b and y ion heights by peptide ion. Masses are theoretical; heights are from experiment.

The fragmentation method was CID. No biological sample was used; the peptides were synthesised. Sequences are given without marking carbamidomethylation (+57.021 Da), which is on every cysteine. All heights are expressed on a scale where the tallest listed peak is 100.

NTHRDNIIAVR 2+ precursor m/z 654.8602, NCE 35
274.187 = 7 <y2>
343.221 = 1 <y6^2+>
345.224 = 13 <y3>
353.157 = 4 <b3>
369.668 = 9 <b6^2+>
426.210 = 14 <b7^2+>
458.309 = 14 <y4>
478.785 = 6 <y8^2+>
482.752 = 22 <b8^2+>
509.258 = 25 <b4>
518.270 = 51 <b9^2+>
547.315 = 26 <y9^2+>
567.804 = 22 <b10^2+>
571.393 = 7 <y5>
597.839 = 6 <y10^2+>
624.285 = 98 <b5>
685.436 = 100 <y6>
738.328 = 7 <b6>
800.462 = 49 <y7>
851.412 = 20 <b7>
956.564 = 2 <y8>
964.496 = 31 <b8>
1035.533 = 24 <b9>
1134.601 = 54 <b10>

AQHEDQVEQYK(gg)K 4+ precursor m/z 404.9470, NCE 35
130.422 = 4 <y2^3+>
147.113 = 7 <y1>
200.103 = 8 <b2>
227.462 = 2 <y4^3+>
233.606 = 2 <b4^2+>
276.661 = 6 <y3^2+>
291.119 = 33 <b5^2+>
303.499 = 18 <y6^3+>
337.162 = 13 <b3>
340.690 = 19 <y4^2+>
355.149 = 37 <b6^2+>
389.251 = 42 <y2>
405.211 = 2 <y5^2+>
427.542 = 2 <y9^3+>
454.745 = 100 <y6^2+>
466.204 = 9 <b4>
469.204 = 31 <b8^2+>
473.228 = 21 <y10^3+>
490.892 = 27 <b11^3+>
515.915 = 7 <y11^3+>
518.775 = 7 <y7^2+>
533.233 = 19 <b9^2+>
552.314 = 33 <y3>
576.288 = 1 <y8^2+>
581.231 = 12 <b5>
614.765 = 3 <b10^2+>
680.373 = 19 <y4>
709.290 = 18 <b6>
735.834 = 1 <b11^2+>
808.358 = 6 <b7>
809.415 = 7 <y5>
937.401 = 1 <b8>

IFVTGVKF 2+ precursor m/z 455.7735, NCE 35
166.086 = 18 <y1>
261.160 = 50 <b2>
294.181 = 11 <y2>
325.697 = 2 <y6^2+>
360.228 = 17 <b3>
373.234 = 5 <b7^2+>
393.250 = 4 <y3>
399.231 = 3 <y7^2+>
450.271 = 12 <y4>
518.297 = 2 <b5>
551.319 = 34 <y5>
617.366 = 19 <b6>
650.387 = 100 <y6>
745.461 = 19 <b7>
797.456 = 9 <y7>

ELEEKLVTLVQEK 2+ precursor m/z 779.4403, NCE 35
243.134 = 1 <b2>
276.155 = 6 <y2>
372.177 = 4 <b3>
404.214 = 12 <y3>
465.287 = 2 <y8^2+>
471.761 = 1 <b8^2+>
501.219 = 7 <b4>
503.282 = 28 <y4>
528.303 = 2 <b9^2+>
529.334 = 8 <y9^2+>
577.837 = 2 <b10^2+>
593.856 = 17 <y10^2+>
616.366 = 22 <y5>
629.314 = 9 <b5>
641.866 = 7 <b11^2+>
658.377 = 14 <y11^2+>
706.388 = 16 <b12^2+>
714.919 = 23 <y12^2+>
717.414 = 80 <y6>
742.398 = 27 <b6>
816.483 = 81 <y7>
841.467 = 29 <b7>
929.567 = 100 <y8>
942.514 = 8 <b8>
1055.598 = 15 <b9>
1057.662 = 34 <y9>
1154.667 = 21 <b10>
1186.704 = 23 <y10>
1282.725 = 8 <b11>
1315.747 = 8 <y11>
1411.768 = 11 <b12>

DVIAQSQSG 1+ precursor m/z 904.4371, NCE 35
328.187 = 12 <b3>
378.162 = 4 <y4>
399.224 = 15 <b4>
506.221 = 16 <y5>
527.282 = 33 <b5>
577.258 = 36 <y6>
614.314 = 40 <b6>
690.342 = 21 <y7>
742.373 = 53 <b7>
829.405 = 100 <b8>

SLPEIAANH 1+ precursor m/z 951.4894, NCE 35
270.120 = 2 <y2>
341.157 = 10 <y3>
412.194 = 19 <y4>
427.219 = 2 <b4>
525.278 = 14 <y5>
540.303 = 4 <b5>
611.340 = 6 <b6>
654.321 = 5 <y6>
682.377 = 7 <b7>
751.373 = 100 <y7>
796.420 = 8 <b8>

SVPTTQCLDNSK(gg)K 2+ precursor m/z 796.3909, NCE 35
590.326 = 4 <y4>
703.341 = 100 <y11^2+>
705.353 = 2 <y5>
818.437 = 1 <y6>
978.467 = 3 <y7>
1002.456 = 1 <b9>
1106.526 = 2 <y8>
1207.574 = 1 <y9>
1405.674 = 2 <y11>

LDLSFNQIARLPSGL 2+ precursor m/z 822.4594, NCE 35
373.208 = 42 <y4>
486.292 = 21 <y5>
576.303 = 2 <b5>
579.817 = 6 <b10^2+>
608.346 = 20 <y11^2+>
636.359 = 5 <b11^2+>
642.393 = 37 <y6>
651.862 = 5 <y12^2+>
684.885 = 10 <b12^2+>
690.346 = 3 <b6>
708.404 = 9 <y13^2+>
713.430 = 27 <y7>
728.401 = 15 <b13^2+>
756.912 = 12 <b14^2+>
765.917 = 5 <y14^2+>
826.515 = 2 <y8>
931.488 = 10 <b8>
954.573 = 5 <y9>
1002.525 = 13 <b9>
1068.616 = 9 <y10>
1158.627 = 37 <b10>
1215.684 = 4 <y11>
1271.711 = 100 <b11>
1302.716 = 3 <y12>

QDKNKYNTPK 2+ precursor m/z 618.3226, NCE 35
244.166 = 20 <y2>
345.213 = 13 <y3>
372.188 = 2 <b3>
432.732 = 3 <y7^2+>
446.220 = 7 <b7^2+>
459.256 = 6 <y4>
486.231 = 35 <b4>
496.743 = 100 <b8^2+>
545.270 = 58 <b9^2+>
554.293 = 29 <y9^2+>
622.320 = 14 <y5>
750.414 = 13 <y6>
777.389 = 2 <b6>
864.457 = 42 <y7>
891.432 = 6 <b7>
992.552 = 33 <y8>
1089.532 = 5 <b9>
1107.579 = 2 <y9>

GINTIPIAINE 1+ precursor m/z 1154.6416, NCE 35
499.287 = 3 <b5>
656.361 = 100 <y6>
709.424 = 2 <b7>
769.445 = 2 <y7>
780.461 = 7 <b8>
870.493 = 2 <y8>
893.545 = 18 <b9>
984.536 = 3 <y9>
1007.588 = 6 <b10>

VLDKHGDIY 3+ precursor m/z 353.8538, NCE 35
182.081 = 42 <y1>
213.160 = 10 <b2>
295.165 = 3 <y2>
297.174 = 2 <b5^2+>
328.187 = 1 <b3>
366.687 = 2 <y6^2+>
383.198 = 16 <b7^2+>
424.201 = 24 <y7^2+>
439.740 = 100 <b8^2+>
480.743 = 33 <y8^2+>
765.389 = 3 <b7>

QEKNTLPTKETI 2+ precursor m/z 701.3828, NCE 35
456.743 = 6 <b8^2+>
490.287 = 6 <y4>
572.832 = 18 <y10^2+>
585.312 = 18 <b10^2+>
601.294 = 6 <b5>
635.836 = 41 <b11^2+>
637.354 = 6 <y11^2+>
688.388 = 100 <y6>
714.378 = 18 <b6>
801.472 = 12 <y7>
1016.562 = 6 <y9>